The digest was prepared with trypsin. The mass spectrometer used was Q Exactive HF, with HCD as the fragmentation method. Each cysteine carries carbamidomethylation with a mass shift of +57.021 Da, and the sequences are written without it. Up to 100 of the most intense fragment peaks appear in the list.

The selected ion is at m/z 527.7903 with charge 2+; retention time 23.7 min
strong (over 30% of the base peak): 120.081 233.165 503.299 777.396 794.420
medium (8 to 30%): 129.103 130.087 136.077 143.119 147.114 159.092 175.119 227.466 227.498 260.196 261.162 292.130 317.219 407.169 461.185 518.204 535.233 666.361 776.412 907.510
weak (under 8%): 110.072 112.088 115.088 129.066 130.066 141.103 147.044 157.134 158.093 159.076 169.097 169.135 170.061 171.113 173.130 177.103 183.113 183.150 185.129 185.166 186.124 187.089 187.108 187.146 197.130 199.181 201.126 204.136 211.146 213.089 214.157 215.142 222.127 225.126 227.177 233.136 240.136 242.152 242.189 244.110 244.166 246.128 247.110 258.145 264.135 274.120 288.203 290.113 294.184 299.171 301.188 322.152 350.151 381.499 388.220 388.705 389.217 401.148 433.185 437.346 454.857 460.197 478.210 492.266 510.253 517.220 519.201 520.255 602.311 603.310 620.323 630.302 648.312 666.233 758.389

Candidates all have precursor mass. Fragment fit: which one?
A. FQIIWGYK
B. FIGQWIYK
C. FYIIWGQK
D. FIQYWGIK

Option D, FIQYWGIK.

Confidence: 0.99
Explained peaks:
ion	m/z
immonium F	120.081
y1-H2O	129.103
y1-NH3	130.087
immonium Y	136.077
internal-GI-CO	143.119
y1	147.114
immonium W	159.092
internal-GI	171.113
internal-IQ-CO	214.157
a2	233.165
internal-IQ	242.152
y2-H2O	242.189
internal-WG	244.110
y2	260.196
b2	261.162
internal-QY-CO	264.135
internal-QY	292.130
y3	317.219
internal-YW	350.151
b3	389.217
internal-YWG	407.169
internal-QYW	478.210
y4	503.299
internal-YWGI	520.255
internal-QYWG	535.233
y5	666.361
y6-NH3	777.396
y6	794.420
y7	907.510